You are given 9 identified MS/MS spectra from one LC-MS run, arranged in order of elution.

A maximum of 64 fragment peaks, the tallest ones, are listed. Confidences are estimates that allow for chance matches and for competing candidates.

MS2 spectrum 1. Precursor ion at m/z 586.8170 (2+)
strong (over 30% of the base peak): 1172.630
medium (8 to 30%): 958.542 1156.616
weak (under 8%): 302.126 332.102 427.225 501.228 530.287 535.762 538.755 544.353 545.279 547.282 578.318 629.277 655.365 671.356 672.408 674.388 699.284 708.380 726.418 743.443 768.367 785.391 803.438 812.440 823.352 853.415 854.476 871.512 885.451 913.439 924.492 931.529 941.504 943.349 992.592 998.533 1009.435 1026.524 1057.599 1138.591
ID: DVSQAQRQIK - 99%
Explained intensity: 76%; Bond coverage: 9 of 9; Measured neutral mass: 1171.619 Da
Interpreted peaks: 1172.630 precursor | 958.542 y8 | 743.443 y6 | 913.439 b8 | 578.318 precursor-NH3^2+ | 1026.524 b9 | 871.512 y7 | 1057.599 y9 | 726.418 y6-NH3 | 672.408 y5 | 941.504 y8-NH3 | 885.451 a8 | 854.476 y7-NH3 | 998.533 a9 | 785.391 b7 | 544.353 y4 | 501.228 b5 | 768.367 b7-NH3 | 302.126 b3 | 629.277 b6
Further peaks fit a co-eluting peptide: EIKEKVHKY [z=2] - 674.388 y5 | 803.438 y6 | 931.529 y7 | 992.592 b8

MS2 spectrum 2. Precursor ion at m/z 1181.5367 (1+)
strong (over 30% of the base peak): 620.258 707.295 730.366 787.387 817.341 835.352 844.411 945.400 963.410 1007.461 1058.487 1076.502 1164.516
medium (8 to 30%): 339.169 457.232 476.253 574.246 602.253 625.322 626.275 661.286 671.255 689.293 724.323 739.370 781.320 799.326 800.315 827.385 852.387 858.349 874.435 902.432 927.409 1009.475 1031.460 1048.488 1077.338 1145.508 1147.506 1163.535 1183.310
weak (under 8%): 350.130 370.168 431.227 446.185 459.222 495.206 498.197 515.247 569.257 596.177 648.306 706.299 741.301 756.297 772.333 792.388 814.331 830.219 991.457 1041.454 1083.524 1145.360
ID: SSYGGPASQQLS - 99%
Explained intensity: 67%; Bond coverage: 9 of 11; Measured neutral mass: 1180.529 Da
Interpreted peaks: 730.366 y7 | 835.352 b9 | 1076.502 b11 | 963.410 b10 | 844.411 y9 | 1007.461 y10 | 1058.487 b11-H2O | 787.387 y8 | 620.258 b7 | 1164.516 precursor-NH3 | 945.400 b10-H2O | 707.295 b8 | 817.341 b9-H2O | 602.253 b7-H2O | 689.293 b8-H2O | 457.232 y4-H2O | 827.385 y9-NH3 | 1048.488 a11 | 625.322 internal-PASQQL | 1163.535 precursor-H2O

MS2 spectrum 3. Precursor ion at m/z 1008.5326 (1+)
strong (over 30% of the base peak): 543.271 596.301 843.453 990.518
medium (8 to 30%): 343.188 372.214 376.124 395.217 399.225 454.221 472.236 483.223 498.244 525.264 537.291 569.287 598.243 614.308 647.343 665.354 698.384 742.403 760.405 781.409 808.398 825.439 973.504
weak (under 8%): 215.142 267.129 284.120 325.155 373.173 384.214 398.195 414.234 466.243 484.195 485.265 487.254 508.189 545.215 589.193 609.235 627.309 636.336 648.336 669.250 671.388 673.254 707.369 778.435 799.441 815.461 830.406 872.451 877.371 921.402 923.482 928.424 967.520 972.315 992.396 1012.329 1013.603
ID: ETIQAAKTF - 99%
Explained intensity: 64%; Bond coverage: 7 of 8; Measured neutral mass: 1007.525 Da
Interpreted peaks: 843.453 b8 | 990.518 precursor-H2O | 596.301 b6-H2O | 543.271 b5 | 614.308 b6 | 825.439 b8-H2O | 665.354 y6 | 525.264 b5-H2O | 742.403 b7 | 647.343 y6-H2O | 395.217 y3 | 454.221 b4-H2O | 537.291 y5 | 472.236 b4 | 399.225 internal-QAAK | 343.188 internal-TIQ | 372.214 internal-AAKT | 778.435 y7 | 815.461 a8 | 648.336 y6-NH3 | 384.214 internal-IQAA | 267.129 y2 | 414.234 internal-TIQA

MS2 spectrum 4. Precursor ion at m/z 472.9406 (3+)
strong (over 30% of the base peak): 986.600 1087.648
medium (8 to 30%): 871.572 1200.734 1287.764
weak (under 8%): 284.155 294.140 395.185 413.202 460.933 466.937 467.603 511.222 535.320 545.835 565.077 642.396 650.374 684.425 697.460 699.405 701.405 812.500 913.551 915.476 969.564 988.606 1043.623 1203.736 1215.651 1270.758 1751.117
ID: ESITDVLVRTKR - 90%
Explained intensity: 84%; Bond coverage: 5 of 11; Measured neutral mass: 1415.800 Da
Interpreted peaks: 1087.648 y9 | 986.600 y8 | 1200.734 y10 | 871.572 y7 | 1287.764 y11 | 413.202 b4-H2O | 642.396 y5-NH3 | 535.320 y9-H2O^2+ | 466.937 precursor-H2O^3+

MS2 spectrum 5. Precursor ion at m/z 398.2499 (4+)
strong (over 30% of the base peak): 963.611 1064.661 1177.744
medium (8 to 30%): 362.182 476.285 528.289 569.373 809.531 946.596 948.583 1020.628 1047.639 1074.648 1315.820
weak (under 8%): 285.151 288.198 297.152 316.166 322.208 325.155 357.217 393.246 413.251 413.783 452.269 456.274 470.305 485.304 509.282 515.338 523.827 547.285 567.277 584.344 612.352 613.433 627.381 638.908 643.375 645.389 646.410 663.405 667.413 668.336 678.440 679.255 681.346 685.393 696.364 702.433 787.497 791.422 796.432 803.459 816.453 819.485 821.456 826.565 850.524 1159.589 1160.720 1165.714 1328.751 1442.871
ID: KQGVLTHGRVRLLL - 99%
Explained intensity: 63%; Bond coverage: 8 of 13; Measured neutral mass: 1588.970 Da
Interpreted peaks: 1064.661 y9 | 1177.744 y10 | 963.611 y8 | 1047.639 y9-NH3 | 809.531 y7-NH3 | 946.596 y8-NH3 | 1315.820 y12-H2O | 638.908 y11^2+ | 821.456 b8 | 413.783 y7^2+ | 1160.720 y10-NH3 | 523.827 y9-H2O^2+ | 613.433 y5 | 667.413 y12^2+ | 393.246 y10^3+ | 297.152 b3-NH3 | 285.151 internal-QGV | 627.381 b6 | 413.251 b4 | 803.459 b8-H2O | 826.565 y7

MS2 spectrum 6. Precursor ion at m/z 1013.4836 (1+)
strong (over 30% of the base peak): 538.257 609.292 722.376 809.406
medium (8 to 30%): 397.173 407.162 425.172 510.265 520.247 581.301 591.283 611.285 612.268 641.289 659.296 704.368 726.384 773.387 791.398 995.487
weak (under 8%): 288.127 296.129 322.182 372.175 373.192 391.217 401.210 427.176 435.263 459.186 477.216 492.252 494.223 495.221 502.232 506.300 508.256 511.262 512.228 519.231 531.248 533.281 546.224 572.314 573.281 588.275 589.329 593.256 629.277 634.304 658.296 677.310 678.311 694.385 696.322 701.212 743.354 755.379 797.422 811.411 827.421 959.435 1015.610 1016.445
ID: ESAHLAISW - 90%
Explained intensity: 71%; Bond coverage: 7 of 8; Measured neutral mass: 1012.476 Da
Interpreted peaks: 609.292 b6 | 722.376 b7 | 538.257 b5 | 809.406 b8 | 425.172 b4 | 995.487 precursor-H2O | 791.398 b8-H2O | 591.283 b6-H2O | 510.265 a5 | 726.384 y6 | 520.247 b5-H2O | 581.301 a6 | 704.368 b7-H2O | 397.173 a4 | 407.162 b4-H2O | 694.385 a7 | 797.422 y7 | 322.182 internal-AHL | 435.263 internal-HLAI | 589.329 y5 | 296.129 internal-SAH | 511.262 a5 M+1

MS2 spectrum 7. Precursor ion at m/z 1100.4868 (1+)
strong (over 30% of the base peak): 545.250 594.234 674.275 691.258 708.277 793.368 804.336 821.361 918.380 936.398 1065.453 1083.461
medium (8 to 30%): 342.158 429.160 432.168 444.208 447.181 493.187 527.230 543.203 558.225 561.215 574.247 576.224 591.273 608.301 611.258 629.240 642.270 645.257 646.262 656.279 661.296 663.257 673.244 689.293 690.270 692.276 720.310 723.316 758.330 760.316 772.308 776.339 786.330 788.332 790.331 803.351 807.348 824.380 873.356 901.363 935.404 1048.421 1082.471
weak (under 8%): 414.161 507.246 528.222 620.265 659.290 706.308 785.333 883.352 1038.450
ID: FETDTNLNF - 99%
Explained intensity: 55%; Bond coverage: 7 of 8; Measured neutral mass: 1099.480 Da
Interpreted peaks: 821.361 b7 | 804.336 b7-NH3 | 708.277 b6 | 691.258 b6-NH3 | 936.398 y8-NH3 | 1083.461 precursor-NH3 | 918.380 b8-NH3 | 594.234 b5 | 793.368 a7 | 803.351 b7-H2O | 690.270 b6-H2O | 493.187 b4 | 576.224 b5-H2O | 935.404 b8 | 591.273 y5-NH3 | 444.208 internal-DTNL | 807.348 y7-NH3 | 608.301 y5 | 723.316 y6 | 1082.471 precursor-H2O | 432.168 internal-TDTN | 824.380 y7 | 706.308 y6-NH3 | 507.246 y4

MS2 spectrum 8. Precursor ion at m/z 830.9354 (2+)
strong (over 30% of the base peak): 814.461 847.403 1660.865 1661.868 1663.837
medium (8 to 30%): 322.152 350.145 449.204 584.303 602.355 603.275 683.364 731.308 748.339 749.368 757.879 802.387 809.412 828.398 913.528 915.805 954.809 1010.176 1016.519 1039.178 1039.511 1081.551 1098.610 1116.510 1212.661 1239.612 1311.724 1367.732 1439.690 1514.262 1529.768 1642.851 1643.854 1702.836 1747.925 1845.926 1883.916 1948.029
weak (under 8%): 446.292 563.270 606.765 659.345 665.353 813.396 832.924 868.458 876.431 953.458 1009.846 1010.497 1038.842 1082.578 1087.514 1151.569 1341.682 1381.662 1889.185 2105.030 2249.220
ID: YWVNGQVPDGVSKVL - 99%
Explained intensity: 44%; Bond coverage: 8 of 14; Measured neutral mass: 1659.856 Da
Interpreted peaks: 814.461 y8 | 1661.868 precursor M+1 | 847.403 b7 | 1660.865 precursor | 1212.661 y12 | 1311.724 y13 | 913.528 y9 | 1529.768 b14 | 1116.510 b10 | 584.303 internal-PDGVSK | 350.145 b2 | 1098.610 y11 | 748.339 b6 | 731.308 b6-NH3 | 322.152 a2 | 563.270 b4 | 446.292 y4

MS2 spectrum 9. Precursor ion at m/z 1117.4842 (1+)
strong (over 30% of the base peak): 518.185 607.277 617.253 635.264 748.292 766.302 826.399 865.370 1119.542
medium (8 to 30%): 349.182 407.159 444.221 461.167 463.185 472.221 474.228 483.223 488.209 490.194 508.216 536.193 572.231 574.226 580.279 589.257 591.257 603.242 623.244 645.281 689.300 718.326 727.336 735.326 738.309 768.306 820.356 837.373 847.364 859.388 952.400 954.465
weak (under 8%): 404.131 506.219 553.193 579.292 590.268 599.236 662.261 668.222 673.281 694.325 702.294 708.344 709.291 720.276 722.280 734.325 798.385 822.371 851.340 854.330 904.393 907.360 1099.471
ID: EEYGGVMVSF - 99%
Explained intensity: 39%; Bond coverage: 6 of 9; Measured neutral mass: 1116.477 Da
Interpreted peaks: 766.302 b7 | 635.264 b6 | 865.370 b8 | 518.185 b5-H2O | 617.253 b6-H2O | 748.292 b7-H2O | 859.388 y8 | 738.309 a7 | 536.193 b5 | 952.400 b9 | 847.364 b8-H2O | 483.223 y4 | 407.159 internal-EYGG | 837.373 a8 | 1099.471 precursor-H2O

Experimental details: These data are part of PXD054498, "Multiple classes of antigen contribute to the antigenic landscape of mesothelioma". Species of origin: Homo sapiens. Conditions of this sample: material: pleural effusion cells; clinical group: epithelioid malignant pleural mesothelioma; extract: HLA class I peptides (W6/32 immunoprecipitation). The analysis was done without digesting the sample with a protease. Data were collected on Bruker Daltonics timsTOF series.